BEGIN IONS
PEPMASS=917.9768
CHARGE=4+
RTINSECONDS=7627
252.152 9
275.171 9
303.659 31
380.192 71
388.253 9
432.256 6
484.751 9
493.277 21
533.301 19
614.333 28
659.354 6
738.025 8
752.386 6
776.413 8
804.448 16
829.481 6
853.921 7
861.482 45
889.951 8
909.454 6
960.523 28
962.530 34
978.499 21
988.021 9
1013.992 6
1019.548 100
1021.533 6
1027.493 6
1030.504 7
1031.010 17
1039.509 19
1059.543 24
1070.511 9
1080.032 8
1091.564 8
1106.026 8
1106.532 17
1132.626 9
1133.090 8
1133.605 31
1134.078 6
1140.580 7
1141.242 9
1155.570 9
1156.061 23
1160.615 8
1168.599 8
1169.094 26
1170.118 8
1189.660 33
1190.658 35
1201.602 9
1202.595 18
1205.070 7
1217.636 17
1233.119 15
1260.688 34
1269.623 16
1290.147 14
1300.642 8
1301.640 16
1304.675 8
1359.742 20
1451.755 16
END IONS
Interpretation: IHELTTGPEILEAFGSHGLDAVVAGIGTGGTITGISR and a sodium ion in place of a proton (+21.982 Da), position not fixed by the fragments
Posterior probability: 0.90
Other possibilities: none
Protein match: Cysteine synthase (cysK, A0AAX1JZP6)
Protein positions: 153-189
Precursor neutral mass: 3667.878 Da
Peak identities: b3 (380.192), y4 (432.256), b4 (493.277), y5 (533.301), b7 (752.386), b14++ (776.413), y8 (804.448), y9 (861.482), y10 (962.530), b9 (978.499), y11 (1019.548), y23++ (1059.543), b20++ (1070.511), b10 (1091.564), b21++ (1106.026), b21++ isotope (1106.532), y12 (1132.626), y24++ (1133.090), b22++ (1155.570), y25++ (1168.599), y13 (1189.660), y13 isotope (1190.658), y26++ (1233.119), y14 (1260.688), y15 (1359.742)

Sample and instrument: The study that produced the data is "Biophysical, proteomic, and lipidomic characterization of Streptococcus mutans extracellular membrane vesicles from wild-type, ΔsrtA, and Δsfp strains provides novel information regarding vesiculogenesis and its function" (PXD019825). Species sampled: Streptococcus mutans serotype C. Sample details: material: cytoplasmic membrane; medium: Terleckyj defined medium; genotype: wild type. Digestion was done with trypsin. Instrument | Q Exactive HF.